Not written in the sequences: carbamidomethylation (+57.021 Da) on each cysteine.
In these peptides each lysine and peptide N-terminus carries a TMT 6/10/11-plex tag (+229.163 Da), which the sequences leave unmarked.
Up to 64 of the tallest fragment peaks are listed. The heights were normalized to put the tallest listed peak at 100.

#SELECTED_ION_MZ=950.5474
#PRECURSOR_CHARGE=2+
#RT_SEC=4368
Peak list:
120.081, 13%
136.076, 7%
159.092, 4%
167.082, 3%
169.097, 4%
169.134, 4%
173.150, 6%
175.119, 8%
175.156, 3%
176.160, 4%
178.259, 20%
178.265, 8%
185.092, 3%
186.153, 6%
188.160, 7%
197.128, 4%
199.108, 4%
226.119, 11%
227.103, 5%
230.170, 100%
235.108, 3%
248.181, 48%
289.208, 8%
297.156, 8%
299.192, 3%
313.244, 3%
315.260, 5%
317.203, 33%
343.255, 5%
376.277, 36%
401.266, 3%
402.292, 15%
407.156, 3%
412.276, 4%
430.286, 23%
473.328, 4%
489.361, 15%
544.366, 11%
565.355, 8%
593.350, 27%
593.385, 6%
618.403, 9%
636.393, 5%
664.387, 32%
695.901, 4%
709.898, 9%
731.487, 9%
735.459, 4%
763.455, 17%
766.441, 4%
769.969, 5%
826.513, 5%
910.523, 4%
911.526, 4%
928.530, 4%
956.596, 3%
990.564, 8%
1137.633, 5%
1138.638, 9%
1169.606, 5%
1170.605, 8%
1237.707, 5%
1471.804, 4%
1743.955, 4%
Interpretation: SIYAVFGSDIELK
Confidence: 99%
Alternative assignments: none
Theoretical neutral mass: 1899.0759 Da
Precursor error: +2.3 ppm
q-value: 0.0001
Neutral mass: 1899.080 Da
Order not fixed by the main ion series: G7-D9
Marked peaks:
120.081 → F immonium
136.076 → Y immonium
230.170 → cleaved tag
235.108 → internal YA
289.208 → a1
317.203 → b1
376.277 → y1
402.292 → a2
407.156 → internal FGSD
412.276 → b2-18
430.286 → b2
489.361 → y2
565.355 → a3
593.350 → b3
618.403 → y3
636.393 → a4
664.387 → b4
731.487 → y4
735.459 → a5
763.455 → b5
910.523 → b6
911.526 → b6+i
990.564 → y7
1137.633 → y8
1169.606 → b9

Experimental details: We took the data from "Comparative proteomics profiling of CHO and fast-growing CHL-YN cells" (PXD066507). Organism of origin: Cricetulus griseus. The sample: tmt channels: CHO-K1-IgG cells, CHL-YN-IgG cells, lung tissue (triplicates); fraction: 24. Peptides were produced with trypsin as the protease. Fragmentation by HCD; spectra measured on Orbitrap Fusion Lumos.